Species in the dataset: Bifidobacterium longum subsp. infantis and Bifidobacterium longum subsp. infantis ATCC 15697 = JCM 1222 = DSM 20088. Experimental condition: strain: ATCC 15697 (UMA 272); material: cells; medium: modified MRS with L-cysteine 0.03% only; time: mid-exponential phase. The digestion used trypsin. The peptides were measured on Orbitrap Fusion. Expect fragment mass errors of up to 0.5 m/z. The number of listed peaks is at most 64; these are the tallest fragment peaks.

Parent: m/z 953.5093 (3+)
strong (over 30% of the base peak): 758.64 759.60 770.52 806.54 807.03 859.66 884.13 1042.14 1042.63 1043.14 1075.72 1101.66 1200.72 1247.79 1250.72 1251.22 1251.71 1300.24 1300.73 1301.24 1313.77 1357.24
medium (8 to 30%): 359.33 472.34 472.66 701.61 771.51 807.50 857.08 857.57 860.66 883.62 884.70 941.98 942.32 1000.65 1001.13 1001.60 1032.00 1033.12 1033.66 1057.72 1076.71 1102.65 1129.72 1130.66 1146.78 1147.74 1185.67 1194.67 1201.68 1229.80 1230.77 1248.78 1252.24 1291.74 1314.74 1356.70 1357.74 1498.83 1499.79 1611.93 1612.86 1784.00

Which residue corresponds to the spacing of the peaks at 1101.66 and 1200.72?
The two peaks differ by 99.06; this matches valine (V), residue mass 99.07.

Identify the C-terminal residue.
K, that is, lysine.

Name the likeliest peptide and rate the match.
LLADNNEPAYVLGQITADTTGTQIVLK
Estimated probability: 99%

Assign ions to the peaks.
359.33 y3
472.34 y4
701.61 y6
758.64 y7
759.60 y7 M+1
770.52 b7
771.51 b7 M+1
806.54 b15++
857.08 b16++
859.66 y8
860.66 y8 M+1
883.62 b17-H2O++
1000.65 b19++
1042.14 b20-H2O++
1057.72 y10-H2O
1075.72 y10
1076.71 y10 M+1
1101.66 b10
1102.65 b10 M+1
1129.72 y11-NH3
1146.78 y11
1147.74 y11 M+1
1200.72 b11
1201.68 b11 M+1
1229.80 y12-H2O
1247.79 y12
1248.78 y12 M+1
1250.72 b24++
1300.24 b25++
1313.77 b12
1314.74 b12 M+1
1356.70 b26++
1498.83 b14
1499.79 b14 M+1
1611.93 b15
1612.86 b15 M+1
1784.00 b17

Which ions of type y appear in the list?
y3, y4, y6, y7, y8, y10, y11 and y12.

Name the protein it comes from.
Phosphoribosylformylglycinamidine cyclo-ligase (purM, B7GU81, Bifidobacterium longum), residues 319 to 345.

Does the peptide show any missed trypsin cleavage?
None were missed.

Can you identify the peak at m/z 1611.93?
m/z 1611.93 is assigned as b15, that is, the first 15 residues (LLADNNEPAYVLGQI), charge 1+.